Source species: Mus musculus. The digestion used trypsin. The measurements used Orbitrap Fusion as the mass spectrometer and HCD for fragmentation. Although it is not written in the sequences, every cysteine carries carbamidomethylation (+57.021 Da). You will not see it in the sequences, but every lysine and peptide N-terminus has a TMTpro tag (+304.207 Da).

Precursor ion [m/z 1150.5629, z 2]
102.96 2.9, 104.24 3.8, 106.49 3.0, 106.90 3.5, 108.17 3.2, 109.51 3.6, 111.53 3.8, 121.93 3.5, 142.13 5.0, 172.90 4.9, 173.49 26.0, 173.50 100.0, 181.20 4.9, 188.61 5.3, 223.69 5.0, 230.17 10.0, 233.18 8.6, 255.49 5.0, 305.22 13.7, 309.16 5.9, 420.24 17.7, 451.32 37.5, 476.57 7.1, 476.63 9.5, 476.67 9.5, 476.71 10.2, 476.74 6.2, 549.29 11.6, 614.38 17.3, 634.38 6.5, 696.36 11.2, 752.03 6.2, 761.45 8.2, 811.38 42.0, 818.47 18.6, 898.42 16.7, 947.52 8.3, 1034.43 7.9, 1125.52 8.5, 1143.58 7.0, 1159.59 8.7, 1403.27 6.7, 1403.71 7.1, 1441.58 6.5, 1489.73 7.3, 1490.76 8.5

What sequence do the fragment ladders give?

The precursor at m/z 1150.5629 with charge 2+ has a neutral mass of 2299.111 Da.

The y series is read from the C-terminus and starts from water plus a proton (19.018):
y1 451.32: +432.30 = K(+304.21)
y2 614.38: +163.06 = Y
y3 761.45: +147.07 = F
y4 818.47: +57.02 = G
y5 947.52: +129.05 = E
Delta (MH+ - last y): 1352.60 = an unresolved gap

The b ions, taken from the N-terminus, build up from a proton (1.007):
b1 420.24: +419.23 = D with the terminal +304.21
b2 549.29: +129.05 = E
b3 696.36: +147.07 = F
b4 811.38: +115.02 = D
b5 898.42: +87.04 = S

Between the cleavages of b 898.42 and y 947.52, by the precursor mass: 455.19 = an unresolved gap

These singly charged ions give only part of the sequence: DEFDS<455.19>EGFYK.

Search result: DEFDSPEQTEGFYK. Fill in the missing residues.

PEQT weighs 455.202, for the gap of 455.19.
Total: 2299.114 Da calculated, 2299.111 Da from the precursor.

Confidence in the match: confident
Identified fragments: intact tag (305.22) | b1 (420.24) | y1 (451.32) | b2 (549.29) | y2 (614.38) | b3 (696.36) | y3 (761.45) | b4 (811.38) | y4 (818.47) | b5 (898.42) | y5 (947.52) | y7-NH3 (1159.59)